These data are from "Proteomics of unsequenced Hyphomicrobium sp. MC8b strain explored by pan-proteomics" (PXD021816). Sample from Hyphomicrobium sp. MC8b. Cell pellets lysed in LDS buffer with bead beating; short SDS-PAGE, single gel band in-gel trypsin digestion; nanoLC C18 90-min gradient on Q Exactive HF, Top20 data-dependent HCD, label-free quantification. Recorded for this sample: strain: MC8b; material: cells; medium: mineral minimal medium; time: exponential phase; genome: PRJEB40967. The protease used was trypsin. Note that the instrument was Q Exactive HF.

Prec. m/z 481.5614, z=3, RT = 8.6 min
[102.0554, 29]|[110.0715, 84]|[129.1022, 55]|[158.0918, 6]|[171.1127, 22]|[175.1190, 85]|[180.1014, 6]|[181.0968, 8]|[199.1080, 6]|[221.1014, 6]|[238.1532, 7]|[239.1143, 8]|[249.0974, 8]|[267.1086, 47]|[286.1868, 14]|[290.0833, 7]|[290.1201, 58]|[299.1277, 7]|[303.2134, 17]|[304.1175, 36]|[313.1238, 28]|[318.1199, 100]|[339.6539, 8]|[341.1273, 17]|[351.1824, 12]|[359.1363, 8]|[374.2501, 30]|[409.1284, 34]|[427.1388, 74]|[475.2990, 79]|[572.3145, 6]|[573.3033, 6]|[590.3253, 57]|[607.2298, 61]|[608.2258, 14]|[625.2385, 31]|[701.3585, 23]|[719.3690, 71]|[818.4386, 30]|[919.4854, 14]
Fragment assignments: {"y1+": 175.1190, "imm(H)": 110.0715, "y4+": 475.2990, "b3+": 427.1388, "y6+": 719.3690, "b5-H2O+": 607.2298, "y5+": 590.3253, "b2+": 267.1086, "b5-H2O++": 304.1175, "b3-H2O+": 409.1284, "b5+": 625.2385, "y7+": 818.4386, "y3+": 374.2501, "imm(E)": 102.0554, "b5++": 313.1238, "y6-H2O+": 701.3585, "PT-CO internal": 171.1127, "C[Carbamidomethyl]PT-H2O internal": 341.1273, "y2+": 303.2134, "y2-NH3+": 286.1868, "y8+": 919.4854, "y6-H2O++": 351.1824, "PT-H2O internal": 181.0968, "b2-H2O+": 249.0974, "C[Carbamidomethyl]PT internal": 359.1363, "a2+": 239.1143, "y4++": 238.1532, "y1-NH3+": 158.0918, "PT internal": 199.1080, "y5-H2O+": 572.3145, "y5-NH3+": 573.3033}
Candidate peptides: {"HEC[Carbamidomethyl]PTVEDTAKR": 0.99}
Elemental formula: C58H95N19O22S
Mass error: +0.3 ppm
Explained intensity: 79%
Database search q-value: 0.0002
Source protein: Elongation factor G (SAMN04488557_0824, A0A1I7MZ64)
Residues: 287-298
Precursor neutral mass: 1441.662 Da
Order not shown by the fragments: H1-E2